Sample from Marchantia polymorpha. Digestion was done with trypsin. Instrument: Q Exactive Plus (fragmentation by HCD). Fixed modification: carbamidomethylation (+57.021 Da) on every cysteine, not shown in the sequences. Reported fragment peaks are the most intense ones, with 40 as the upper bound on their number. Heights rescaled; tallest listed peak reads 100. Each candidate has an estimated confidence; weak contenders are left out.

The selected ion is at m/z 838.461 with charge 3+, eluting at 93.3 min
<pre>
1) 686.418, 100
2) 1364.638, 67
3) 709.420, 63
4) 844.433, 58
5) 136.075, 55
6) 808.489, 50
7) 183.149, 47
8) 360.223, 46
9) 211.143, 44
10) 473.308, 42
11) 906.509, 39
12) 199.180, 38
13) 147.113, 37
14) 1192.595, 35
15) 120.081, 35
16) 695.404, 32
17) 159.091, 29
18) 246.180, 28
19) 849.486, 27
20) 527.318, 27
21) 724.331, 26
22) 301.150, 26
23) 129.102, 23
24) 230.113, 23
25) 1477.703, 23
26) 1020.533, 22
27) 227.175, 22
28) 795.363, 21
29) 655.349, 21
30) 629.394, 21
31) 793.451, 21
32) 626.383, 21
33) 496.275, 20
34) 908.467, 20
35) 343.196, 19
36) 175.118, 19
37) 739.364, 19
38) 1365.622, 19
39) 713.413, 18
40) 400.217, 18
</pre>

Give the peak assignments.
y1-H2O = 129.102, Y immonium = 136.075, y1 = 147.113, internal-IP-CO = 183.149, a2 = 199.180, internal-IP = 211.143, b2 = 227.175, internal-TQ = 230.113, y2 = 246.180, internal-TQA = 301.150, y3-NH3 = 343.196, y3 = 360.223, internal-TQAV = 400.217, y4 = 473.308, internal-PIIGD = 496.275, b5 = 527.318, b6 = 626.383, y6 = 629.394, y7 = 686.418, b7-H2O = 695.404, b7 = 713.413, y15²⁺ = 739.364, b8-H2O = 808.489, y17²⁺ = 844.433, y8 = 849.486, y9 = 906.509, y10 = 1020.533, y12 = 1192.595, y14 = 1364.638, y15 = 1477.703

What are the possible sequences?
LITQAVSIPIIGDGDNGYGGVLNVK (0.99)

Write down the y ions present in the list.
y1, y2, y3, y4, y6, y7, y8, y9, y10, y12, y14, y15 and y17.